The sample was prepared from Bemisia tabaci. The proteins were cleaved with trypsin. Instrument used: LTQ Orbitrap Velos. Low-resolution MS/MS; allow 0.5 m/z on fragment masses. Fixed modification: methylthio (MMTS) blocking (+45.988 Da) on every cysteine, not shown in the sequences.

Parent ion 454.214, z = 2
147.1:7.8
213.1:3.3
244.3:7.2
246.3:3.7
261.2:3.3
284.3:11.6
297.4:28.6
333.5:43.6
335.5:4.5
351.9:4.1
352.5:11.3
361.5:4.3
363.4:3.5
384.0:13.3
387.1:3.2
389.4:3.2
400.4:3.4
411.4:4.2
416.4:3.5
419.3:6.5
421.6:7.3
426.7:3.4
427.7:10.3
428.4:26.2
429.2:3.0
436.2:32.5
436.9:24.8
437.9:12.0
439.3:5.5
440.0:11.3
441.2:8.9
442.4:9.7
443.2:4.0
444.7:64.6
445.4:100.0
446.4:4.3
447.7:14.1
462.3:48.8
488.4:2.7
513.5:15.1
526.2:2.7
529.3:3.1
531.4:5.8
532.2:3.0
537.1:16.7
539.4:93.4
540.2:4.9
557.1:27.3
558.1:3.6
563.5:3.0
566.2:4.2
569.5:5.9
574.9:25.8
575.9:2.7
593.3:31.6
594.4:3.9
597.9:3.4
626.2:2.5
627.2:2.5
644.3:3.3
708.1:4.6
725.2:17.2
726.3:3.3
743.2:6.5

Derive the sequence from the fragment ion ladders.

Charge 2+ and m/z 454.214 put the neutral mass of the precursor at 906.413 Da.

y series, reading in from the C-terminus, initial value water plus a proton (19.018):
y1 147.1: +128.1 = K/Q
y2 246.3: +99.2 = V
y3 333.5: +87.2 = S
y4 462.3: +128.8 = E
y5 593.3: +131.0 = M
Gap between the last y ion and the whole peptide (MH+): 314.1 = a gap that could be K/Q + W

These singly charged ions give only part of the sequence: <314.1>MESV(K/Q).

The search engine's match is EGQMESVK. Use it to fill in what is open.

314.1 Da is EGQ, whose residues add up to 314.123.
Total: 906.412 Da calculated, 906.413 Da from the precursor.

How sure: confident, 99%
Assignments: {"445.4": "parent-H2O 2+", "462.3": "y4", "333.5": "y3", "593.3": "y5", "297.4": "y5 2+", "557.1": "b5-H2O", "147.1": "y1", "594.4": "y5 isotope", "246.3": "y2", "644.3": "b6-H2O"}